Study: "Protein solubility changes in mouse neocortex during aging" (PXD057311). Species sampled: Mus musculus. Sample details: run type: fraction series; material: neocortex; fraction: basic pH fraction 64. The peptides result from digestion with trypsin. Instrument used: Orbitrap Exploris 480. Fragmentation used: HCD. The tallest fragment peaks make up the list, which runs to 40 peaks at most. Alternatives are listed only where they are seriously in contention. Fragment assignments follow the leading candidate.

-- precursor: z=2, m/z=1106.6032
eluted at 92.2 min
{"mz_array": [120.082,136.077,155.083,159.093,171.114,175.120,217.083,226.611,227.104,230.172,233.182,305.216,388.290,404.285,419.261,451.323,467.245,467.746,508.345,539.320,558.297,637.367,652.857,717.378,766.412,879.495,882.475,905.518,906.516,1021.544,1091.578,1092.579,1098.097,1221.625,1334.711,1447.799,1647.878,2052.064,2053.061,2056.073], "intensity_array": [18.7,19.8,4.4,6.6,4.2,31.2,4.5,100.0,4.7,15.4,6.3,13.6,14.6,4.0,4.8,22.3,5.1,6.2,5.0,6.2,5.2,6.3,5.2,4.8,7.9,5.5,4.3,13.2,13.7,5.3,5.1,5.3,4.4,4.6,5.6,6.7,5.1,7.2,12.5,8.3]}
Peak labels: y1 175.120 | y7 905.518 | y9 1091.578 | b1 419.261 | b3 637.367 | b4 766.412 | b5 879.495 | precursor-NH3^2+ 1098.097 | imm(F) 120.082 | cleaved tag 305.216 | y7 M+1 906.516 | y9 M+1 1092.579
First choice: [TMTpro]-NFAEIIEADEVLLFER - strong, 90%
Mods: a TMTpro tag on the N-terminus
Elemental formula: C95[13C]7H159N21[15N]2O31
Monoisotopic mass: 2211.1748 Da
Precursor error: +7.7 ppm
Bonds covered: 7 of 15
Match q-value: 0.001
Organism: Mus musculus
Order taken from the database: F2-A3, I6-E7, A8-D9, E10-E15